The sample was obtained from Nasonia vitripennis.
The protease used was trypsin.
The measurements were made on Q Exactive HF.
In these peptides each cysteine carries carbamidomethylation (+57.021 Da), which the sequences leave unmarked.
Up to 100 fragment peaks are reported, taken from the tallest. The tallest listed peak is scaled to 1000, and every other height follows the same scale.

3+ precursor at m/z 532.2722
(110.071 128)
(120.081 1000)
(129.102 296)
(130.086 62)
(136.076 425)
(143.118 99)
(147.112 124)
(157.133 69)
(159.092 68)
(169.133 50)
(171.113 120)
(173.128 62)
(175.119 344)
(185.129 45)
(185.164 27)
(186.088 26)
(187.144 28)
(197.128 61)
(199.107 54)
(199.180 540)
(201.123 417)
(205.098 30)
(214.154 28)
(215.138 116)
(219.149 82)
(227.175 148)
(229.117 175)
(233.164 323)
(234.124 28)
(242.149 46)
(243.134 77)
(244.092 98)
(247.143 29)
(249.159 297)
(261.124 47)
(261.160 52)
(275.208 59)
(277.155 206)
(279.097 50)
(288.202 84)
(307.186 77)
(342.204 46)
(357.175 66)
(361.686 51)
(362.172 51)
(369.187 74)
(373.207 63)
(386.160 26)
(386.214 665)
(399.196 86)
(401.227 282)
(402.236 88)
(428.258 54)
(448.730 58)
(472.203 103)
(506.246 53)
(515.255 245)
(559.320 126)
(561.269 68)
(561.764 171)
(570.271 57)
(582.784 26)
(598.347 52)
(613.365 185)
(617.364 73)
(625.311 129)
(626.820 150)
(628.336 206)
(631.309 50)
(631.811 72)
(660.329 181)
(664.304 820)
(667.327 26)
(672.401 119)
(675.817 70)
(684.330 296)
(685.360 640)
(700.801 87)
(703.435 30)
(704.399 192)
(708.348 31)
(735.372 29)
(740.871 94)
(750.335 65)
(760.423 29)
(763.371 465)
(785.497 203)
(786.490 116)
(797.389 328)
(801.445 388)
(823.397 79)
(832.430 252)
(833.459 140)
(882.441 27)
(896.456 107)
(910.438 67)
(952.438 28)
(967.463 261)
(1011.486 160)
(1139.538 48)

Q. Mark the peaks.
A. 175.119 = y1 +R, 515.255 = y4 +EPN, 628.336 = y5 +L, 685.360 = y6 +G, 832.430 = y7 +F, 386.214 = b3 +RTQ, 664.304 = b5 +YD, 763.371 = b6 +V, 910.438 = b7 +F, 967.463 = b8 +G, 369.187 = b3-NH3, 735.372 = a6, 882.441 = a7, 362.172 = internal DVF, 120.081 = imm(F), 136.076 = imm(Y)

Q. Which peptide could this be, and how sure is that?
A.
  RTQYDVFGLEPNR | confident